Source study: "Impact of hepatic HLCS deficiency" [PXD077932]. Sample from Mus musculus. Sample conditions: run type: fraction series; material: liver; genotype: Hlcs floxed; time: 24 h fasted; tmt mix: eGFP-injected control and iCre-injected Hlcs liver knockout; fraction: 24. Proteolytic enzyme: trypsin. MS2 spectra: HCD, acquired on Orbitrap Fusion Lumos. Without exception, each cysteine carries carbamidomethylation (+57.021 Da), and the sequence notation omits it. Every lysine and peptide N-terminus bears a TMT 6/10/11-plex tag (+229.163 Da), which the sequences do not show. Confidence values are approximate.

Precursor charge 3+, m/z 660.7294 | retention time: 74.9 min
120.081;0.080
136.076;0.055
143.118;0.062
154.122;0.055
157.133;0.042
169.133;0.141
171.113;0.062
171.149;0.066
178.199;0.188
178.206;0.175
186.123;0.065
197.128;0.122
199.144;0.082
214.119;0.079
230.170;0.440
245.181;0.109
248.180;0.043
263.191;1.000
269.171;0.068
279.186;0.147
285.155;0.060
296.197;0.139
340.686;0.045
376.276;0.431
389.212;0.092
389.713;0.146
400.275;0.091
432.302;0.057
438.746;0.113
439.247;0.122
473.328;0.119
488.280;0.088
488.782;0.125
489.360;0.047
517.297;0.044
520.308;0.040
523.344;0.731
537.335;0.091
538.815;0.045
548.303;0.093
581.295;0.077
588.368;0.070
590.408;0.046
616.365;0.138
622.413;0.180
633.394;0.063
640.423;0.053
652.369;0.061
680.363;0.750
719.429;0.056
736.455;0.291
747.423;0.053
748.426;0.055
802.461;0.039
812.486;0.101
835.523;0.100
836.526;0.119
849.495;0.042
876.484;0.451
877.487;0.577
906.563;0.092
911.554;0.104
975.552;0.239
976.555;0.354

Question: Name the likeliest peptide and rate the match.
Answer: M(ox)FGVPVVVAVNVFK
Probability correct: 99%

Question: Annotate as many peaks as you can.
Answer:
  376.276 y1+
  523.344 y2+
  622.413 y3+
  736.455 y4+
  835.523 y5+
  906.563 y6+
  581.295 b3+
  680.363 b4+
  876.484 b6+
  975.552 b7+
  719.429 y4-NH3+
  517.297 b3-CH4SO+
  616.365 b4-CH4SO+
  812.486 b6-CH4SO+
  911.554 b7-CH4SO+
  652.369 a4+
  285.155 int. AVN
  296.197 int. VPV
  120.081 imm. F
  230.170 whole tag

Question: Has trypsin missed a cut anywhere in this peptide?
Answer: None present.